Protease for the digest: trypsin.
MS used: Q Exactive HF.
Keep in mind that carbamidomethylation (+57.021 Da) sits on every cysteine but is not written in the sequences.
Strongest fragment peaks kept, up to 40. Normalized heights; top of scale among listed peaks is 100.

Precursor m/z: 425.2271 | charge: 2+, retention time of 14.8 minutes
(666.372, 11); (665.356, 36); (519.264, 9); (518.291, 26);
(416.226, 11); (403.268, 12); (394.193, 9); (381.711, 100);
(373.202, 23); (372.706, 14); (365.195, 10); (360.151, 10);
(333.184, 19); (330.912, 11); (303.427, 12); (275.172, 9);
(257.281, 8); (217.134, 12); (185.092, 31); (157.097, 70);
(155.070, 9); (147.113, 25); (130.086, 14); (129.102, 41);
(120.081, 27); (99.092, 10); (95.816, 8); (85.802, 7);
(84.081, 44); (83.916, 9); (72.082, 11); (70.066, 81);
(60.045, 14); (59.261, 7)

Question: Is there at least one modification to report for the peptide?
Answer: None.

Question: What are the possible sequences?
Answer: SPFDKQK
Certainty: 99%
Could also be: none found

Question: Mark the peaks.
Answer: 60.045 a1, 70.066 Imm-P, 84.081 Imm-K-NH3, 120.081 Imm-F, 129.102 y1-H2O, 130.086 y1-NH3, 147.113 y1, 157.097 a2, 185.092 b2, 275.172 y2, 333.184 y5++, 372.706 y6-H2O++, 373.202 y6-NH3++, 381.711 y6++, 403.268 y3, 416.226 parent-H2O++, 518.291 y4, 665.356 y5